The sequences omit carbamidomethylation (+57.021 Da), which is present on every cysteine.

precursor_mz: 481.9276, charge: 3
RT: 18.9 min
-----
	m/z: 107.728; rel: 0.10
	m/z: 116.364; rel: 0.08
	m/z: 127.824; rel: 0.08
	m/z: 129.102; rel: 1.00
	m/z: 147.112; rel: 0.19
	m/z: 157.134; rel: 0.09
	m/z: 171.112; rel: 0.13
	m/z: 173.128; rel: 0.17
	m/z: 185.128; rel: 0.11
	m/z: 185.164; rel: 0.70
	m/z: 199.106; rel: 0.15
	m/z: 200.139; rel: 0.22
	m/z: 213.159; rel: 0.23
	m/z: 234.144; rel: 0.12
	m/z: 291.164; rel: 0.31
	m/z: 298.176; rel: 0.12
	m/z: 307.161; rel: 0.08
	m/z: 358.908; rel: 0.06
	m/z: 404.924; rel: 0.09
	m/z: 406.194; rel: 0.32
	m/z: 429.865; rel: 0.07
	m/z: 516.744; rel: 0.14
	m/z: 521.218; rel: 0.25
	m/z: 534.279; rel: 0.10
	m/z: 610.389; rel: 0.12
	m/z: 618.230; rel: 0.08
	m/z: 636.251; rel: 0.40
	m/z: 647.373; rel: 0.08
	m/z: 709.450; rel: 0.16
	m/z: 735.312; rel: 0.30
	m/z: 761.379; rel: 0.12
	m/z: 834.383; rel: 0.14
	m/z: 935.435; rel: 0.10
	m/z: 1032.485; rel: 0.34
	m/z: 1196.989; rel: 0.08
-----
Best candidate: LVAKPTVVDDN[Deamidated]GSK [almost certain, 99%]
Modifications: deamidation on N11
Formula: C62H106N16O23
Matched intensity: 81%
Backbone bonds with an ion: 11 of 13
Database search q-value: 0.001
Residues the ladder does not order: L1-V2, A3-K4
Ions assigned:
* 129.102 = y1-H2O
* 147.112 = y1
* 171.112 = int(VA)
* 185.164 = a2
* 199.106 = int(PT)
* 200.139 = int(AK)
* 213.159 = b2
* 234.144 = y2
* 291.164 = y3
* 298.176 = int(PTV)
* 406.194 = y4
* 516.744 = y10++
* 521.218 = y5
* 610.389 = b6
* 618.230 = y6-H2O
* 636.251 = y6
* 709.450 = b7
* 735.312 = y7
* 834.383 = y8
* 935.435 = y9
* 1032.485 = y10

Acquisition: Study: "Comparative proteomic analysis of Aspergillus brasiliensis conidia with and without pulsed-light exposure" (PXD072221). This sample is of Aspergillus brasiliensis CBS 101740 origin. Conditions of this sample: strain: CBS 101740; material: conidia; treatment: untreated control; dose: 0 J/cm2. Digestion was done with trypsin. Mass spectrometer used: Q Exactive HF.